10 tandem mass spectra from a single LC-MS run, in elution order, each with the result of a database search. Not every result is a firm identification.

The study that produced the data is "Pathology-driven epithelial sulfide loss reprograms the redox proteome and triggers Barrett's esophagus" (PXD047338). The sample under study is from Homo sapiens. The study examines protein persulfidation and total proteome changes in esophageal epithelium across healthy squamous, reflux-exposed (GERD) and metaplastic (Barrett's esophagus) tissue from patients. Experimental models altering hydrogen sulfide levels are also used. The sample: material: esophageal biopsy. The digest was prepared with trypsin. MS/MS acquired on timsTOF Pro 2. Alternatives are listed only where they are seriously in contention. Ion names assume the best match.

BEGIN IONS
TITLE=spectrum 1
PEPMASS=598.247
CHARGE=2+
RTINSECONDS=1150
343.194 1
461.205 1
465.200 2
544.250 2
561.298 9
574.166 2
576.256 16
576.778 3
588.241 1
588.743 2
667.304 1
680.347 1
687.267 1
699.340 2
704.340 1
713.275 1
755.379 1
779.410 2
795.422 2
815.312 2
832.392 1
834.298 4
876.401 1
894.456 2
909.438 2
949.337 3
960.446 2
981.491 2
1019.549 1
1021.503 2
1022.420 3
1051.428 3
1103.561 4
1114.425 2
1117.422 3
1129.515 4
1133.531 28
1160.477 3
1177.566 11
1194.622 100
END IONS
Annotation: no ion series assigned
Putative IDs: not identified

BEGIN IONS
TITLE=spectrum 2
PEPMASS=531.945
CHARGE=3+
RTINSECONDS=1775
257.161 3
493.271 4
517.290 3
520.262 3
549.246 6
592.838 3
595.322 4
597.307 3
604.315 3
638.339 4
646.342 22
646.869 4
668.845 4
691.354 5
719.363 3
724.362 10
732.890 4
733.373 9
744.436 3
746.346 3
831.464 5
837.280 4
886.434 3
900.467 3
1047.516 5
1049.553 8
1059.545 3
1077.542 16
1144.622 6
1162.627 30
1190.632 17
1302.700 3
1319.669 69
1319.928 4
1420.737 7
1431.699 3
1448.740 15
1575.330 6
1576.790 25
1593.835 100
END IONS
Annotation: 517.290 y4, 691.354 y6 +SS, 719.363 y12^2, 549.246 b4, 1077.542 b9, 1190.632 b10 +I, 1319.669 b11 +E, 724.362 b12^2 +Q, 257.161 y2-H2O, 1059.545 b9-H2O, 1162.627 a10, 1593.835 parent
Putative IDs:
#1 RSSW[+31.9898]RVVSSIEQK, probability 85%
Modified residues: dioxidation on W4
Calculated monoisotopic mass: 1592.8271 Da

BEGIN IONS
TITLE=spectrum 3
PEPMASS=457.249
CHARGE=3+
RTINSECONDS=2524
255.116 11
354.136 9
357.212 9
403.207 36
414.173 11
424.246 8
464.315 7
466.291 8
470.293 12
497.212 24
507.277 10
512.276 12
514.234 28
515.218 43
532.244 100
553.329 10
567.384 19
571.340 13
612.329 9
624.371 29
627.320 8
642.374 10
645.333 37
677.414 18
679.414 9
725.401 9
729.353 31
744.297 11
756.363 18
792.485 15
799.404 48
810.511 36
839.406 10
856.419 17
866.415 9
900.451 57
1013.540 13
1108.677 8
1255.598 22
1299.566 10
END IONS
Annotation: no ion series assigned
Putative IDs: unknown

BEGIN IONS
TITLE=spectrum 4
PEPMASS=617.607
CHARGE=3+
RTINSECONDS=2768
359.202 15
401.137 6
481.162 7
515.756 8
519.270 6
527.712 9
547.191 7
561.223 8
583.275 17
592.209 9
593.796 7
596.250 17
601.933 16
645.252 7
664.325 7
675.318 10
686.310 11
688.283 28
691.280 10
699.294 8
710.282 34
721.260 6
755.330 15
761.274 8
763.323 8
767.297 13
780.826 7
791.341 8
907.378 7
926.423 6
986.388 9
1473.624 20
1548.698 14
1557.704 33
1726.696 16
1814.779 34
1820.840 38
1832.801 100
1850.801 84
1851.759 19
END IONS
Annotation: 359.202 y3 +PSR, 686.310 y6 +PDD, 688.283 b6, 755.330 y7-H2O, 515.756 y9-H2O^2, 699.294 y12-H2O^2, 780.826 y13-H2O^2
Putative IDs:
#1 SGKYDLDFKSPDDPSR with an aluminium ion in place of three protons (+23.958 Da); the site is not settled, probability 40%

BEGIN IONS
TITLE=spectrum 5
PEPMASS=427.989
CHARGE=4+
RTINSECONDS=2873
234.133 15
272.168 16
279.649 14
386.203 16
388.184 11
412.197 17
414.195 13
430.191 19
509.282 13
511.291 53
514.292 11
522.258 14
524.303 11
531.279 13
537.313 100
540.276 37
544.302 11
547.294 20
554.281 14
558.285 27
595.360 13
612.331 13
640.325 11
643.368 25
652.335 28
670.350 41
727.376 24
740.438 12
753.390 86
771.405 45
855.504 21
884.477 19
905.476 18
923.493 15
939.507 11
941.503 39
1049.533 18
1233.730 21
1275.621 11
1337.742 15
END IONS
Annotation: 272.168 y2 +PR, 670.350 y6, 771.405 y7 +T, 386.203 y7^2, 884.477 y8 +L, 941.503 y9 +G, 558.285 b5, 279.649 b5^2, 537.313 y5-H2O, 652.335 y6-H2O, 753.390 y7-H2O, 923.493 y9-H2O, 540.276 b5-H2O, 511.291 b10-H2O^2, 430.191 internal GEKD
Putative IDs:
#1 KGEKDIPGLTDTT[-18.0106]VPR, probability 20%
#2 KGEKDIPGLTDT[-18.0106]TVPR, probability 15%

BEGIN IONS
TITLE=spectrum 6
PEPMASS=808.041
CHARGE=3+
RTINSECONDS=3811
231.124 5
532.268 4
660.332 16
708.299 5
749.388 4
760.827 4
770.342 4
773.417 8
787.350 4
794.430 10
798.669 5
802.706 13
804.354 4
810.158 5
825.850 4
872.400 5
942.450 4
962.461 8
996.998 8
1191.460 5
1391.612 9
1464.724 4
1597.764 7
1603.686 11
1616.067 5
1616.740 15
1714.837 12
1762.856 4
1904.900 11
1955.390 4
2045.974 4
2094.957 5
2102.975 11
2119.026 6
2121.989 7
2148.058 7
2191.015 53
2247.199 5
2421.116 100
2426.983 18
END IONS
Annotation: 660.332 y6, 773.417 y7 +L, 1714.837 y14, 1904.900 y15 +W[+3.9949], 1391.612 b11, 760.827 b12^2 +E, 2191.015 b18, 2102.975 y17-H2O
Putative IDs:
#1 TEAESW[+3.9949]YQTKYEELQQTAGR, probability 40%

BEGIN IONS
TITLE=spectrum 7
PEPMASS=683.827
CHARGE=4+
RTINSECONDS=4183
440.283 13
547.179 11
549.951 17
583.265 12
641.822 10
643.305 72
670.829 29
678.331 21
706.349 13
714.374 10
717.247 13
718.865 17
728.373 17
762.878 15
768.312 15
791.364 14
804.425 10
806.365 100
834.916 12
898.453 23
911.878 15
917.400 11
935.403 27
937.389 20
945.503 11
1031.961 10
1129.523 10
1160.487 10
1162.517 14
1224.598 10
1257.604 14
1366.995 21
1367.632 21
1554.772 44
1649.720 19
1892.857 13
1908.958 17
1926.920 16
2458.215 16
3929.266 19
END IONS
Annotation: 643.305 y5, 806.365 y6 +Y, 935.403 y7 +E, 917.400 y15^2, 440.283 b4, 670.829 b11^2, 1554.772 b13 +IT, 834.916 b14^2 +N, 1926.920 b16 +EE, 1160.487 y9-H2O, 718.865 b12-NH3^2, 1129.523 b19-H2O^2
Putative IDs:
#1 TKPIW[+15.9949]TRNPDDITNEEYGEFYK, probability 15%
#2 TKPIWTRNP[+15.9949]DDITNEEYGEFYK, probability 15%

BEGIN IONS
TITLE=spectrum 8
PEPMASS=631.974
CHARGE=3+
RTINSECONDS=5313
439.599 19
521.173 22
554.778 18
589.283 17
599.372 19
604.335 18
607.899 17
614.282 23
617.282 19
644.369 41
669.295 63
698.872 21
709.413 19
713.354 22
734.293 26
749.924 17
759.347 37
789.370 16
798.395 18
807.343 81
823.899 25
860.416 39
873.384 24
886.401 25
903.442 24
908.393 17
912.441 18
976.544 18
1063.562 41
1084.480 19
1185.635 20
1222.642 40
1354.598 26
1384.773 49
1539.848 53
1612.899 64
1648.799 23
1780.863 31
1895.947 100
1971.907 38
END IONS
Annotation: no ion series assigned
Putative IDs: no reliable match

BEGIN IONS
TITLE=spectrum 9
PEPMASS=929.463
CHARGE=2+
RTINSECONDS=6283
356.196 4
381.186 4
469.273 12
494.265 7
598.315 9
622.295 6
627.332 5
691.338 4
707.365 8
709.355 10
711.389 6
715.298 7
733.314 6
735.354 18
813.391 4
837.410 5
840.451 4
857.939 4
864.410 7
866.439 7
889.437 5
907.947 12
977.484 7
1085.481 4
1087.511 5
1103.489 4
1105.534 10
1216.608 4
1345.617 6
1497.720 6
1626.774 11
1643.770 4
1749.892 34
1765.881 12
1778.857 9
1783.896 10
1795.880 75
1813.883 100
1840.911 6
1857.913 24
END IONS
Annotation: 381.186 y3 +SM[+15.9949]K, 494.265 y4 +L, 709.355 y6 +SQ, 837.410 y7 +Q, 1345.617 y11, 1643.770 y14 +QGL, 691.338 y6-H2O, 1497.720 y13-H2O, 1626.774 y14-NH3, 813.391 y14-H2O^2, 1857.913 parent
Putative IDs:
#1 TLQGLEIELQSQLSM[+15.9949]K plus an aluminium ion in place of three protons (+23.958 Da), site not determined, probability 20%
#2 TIQGLEIELQSQLSM[+15.9949]K with an aluminium ion in place of three protons (+23.958 Da); the site is not settled, probability 20%

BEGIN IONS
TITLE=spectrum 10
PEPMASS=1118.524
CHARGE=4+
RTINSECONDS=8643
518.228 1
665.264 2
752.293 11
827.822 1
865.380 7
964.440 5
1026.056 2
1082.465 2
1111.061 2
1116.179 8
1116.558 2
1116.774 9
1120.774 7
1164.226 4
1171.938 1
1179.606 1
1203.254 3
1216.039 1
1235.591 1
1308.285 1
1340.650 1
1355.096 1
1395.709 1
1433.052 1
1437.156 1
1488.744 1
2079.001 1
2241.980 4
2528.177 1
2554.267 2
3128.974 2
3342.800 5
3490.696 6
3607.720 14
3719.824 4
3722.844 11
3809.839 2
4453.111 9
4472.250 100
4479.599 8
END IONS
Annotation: no ion series assigned
Putative IDs: no peptide assigned